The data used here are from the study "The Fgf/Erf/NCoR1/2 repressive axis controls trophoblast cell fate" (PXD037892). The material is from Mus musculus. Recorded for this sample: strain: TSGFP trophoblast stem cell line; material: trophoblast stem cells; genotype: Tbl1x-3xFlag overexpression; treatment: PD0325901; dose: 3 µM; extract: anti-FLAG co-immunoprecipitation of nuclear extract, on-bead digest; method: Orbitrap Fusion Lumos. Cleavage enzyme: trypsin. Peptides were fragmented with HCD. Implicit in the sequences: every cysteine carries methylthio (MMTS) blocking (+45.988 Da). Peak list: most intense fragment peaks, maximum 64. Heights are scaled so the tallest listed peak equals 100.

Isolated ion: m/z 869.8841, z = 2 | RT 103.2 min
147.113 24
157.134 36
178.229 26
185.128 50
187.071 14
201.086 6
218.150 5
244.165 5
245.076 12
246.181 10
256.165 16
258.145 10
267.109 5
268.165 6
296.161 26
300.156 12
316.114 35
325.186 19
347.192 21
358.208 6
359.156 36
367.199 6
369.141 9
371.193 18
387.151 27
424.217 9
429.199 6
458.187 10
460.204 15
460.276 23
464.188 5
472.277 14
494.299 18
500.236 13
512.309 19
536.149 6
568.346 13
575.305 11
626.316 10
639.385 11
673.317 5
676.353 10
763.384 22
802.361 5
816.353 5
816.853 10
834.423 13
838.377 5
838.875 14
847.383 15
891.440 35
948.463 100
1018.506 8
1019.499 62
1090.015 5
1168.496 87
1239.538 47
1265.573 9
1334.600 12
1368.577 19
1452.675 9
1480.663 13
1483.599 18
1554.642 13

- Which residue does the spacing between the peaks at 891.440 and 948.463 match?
  The gap comes to 57.023. The residue that fits is glycine (G), residue mass 57.021.

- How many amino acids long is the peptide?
  18 residues in total.

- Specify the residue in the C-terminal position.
  Lysine, K.

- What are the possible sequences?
  ALADEACAGGASTDLAEK
ID confidence: secure
Next best: n/a

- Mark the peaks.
  - 147.11: y1+
- 157.13: a2+
- 185.13: b2+
- 187.07: internal AD
- 201.09: internal EA
- 245.08: internal DE
- 256.17: b3+
- 258.15: y2-H2O+
- 300.16: internal LAD
- 316.11: internal ADE
- 347.19: y3+
- 371.19: b4+
- 387.15: internal ADEA
- 429.20: internal LADE
- 460.28: y4+
- 500.24: b5+
- 575.31: y5+
- 676.35: y6+
- 763.38: y7+
- 834.42: y8+
- 891.44: y9+
- 948.46: y10+
- 1019.50: y11+
- 1168.50: y12+
- 1239.54: y13+
- 1368.58: y14+
- 1483.60: y15+
- 1554.64: y16+

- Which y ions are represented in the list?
  y1, y3, y4, y5, y6, y7, y8, y9, y10, y11, y12, y13, y14, y15 and y16.

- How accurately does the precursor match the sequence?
  From the calculated m/z, 869.8848, an error of -0.7 ppm follows.